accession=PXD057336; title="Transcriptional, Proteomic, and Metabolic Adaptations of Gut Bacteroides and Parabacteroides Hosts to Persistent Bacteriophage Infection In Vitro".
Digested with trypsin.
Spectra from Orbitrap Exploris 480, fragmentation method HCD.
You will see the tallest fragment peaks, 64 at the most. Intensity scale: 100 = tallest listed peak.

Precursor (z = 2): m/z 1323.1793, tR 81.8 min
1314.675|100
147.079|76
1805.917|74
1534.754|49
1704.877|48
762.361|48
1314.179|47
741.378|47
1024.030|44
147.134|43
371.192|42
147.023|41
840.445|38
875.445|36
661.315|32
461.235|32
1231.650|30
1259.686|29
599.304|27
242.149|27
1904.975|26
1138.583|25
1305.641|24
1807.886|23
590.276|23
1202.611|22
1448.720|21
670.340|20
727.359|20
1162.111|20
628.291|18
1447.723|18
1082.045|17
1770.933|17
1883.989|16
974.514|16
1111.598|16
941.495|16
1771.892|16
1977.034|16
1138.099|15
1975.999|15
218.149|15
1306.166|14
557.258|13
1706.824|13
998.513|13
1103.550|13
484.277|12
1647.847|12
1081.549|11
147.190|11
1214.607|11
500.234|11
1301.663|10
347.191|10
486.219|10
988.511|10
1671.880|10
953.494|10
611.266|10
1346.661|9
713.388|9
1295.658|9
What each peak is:
  218.149 y2
  347.191 y3
  461.235 y4
  590.276 y5
  661.315 y6
  762.361 y7
  875.445 y8
  974.514 y9
  1103.550 y10
  1231.650 y11
  1447.723 y13
  1534.754 y14
  1647.847 y15
  1704.877 y16
  1805.917 y17
  1904.975 y18
  1975.999 y19
  988.511 y19²⁺
  1024.030 y20²⁺
  1081.549 y21²⁺
  1138.099 y22²⁺
  1202.611 y23²⁺
  242.149 b2
  371.192 b3
  484.277 b4
  599.304 b5
  670.340 b6
  741.378 b7
  840.445 b8
  941.495 b9
  998.513 b10
  1111.598 b11
  1883.989 b18
  1214.607 b23²⁺
  1314.179 precursor-H2O²⁺
  1314.675 precursor-NH3²⁺
  486.219 QELD internal
  1082.045 y21²⁺ iso1
  1448.720 y13 iso1
Top hit: IQELDAAVTGLSTDKEVLTAENEAK, 0.99
Formula: C112H189N29O44
Calculated mass: 2644.3443 Da
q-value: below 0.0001
Neutral mass: 2644.344 Da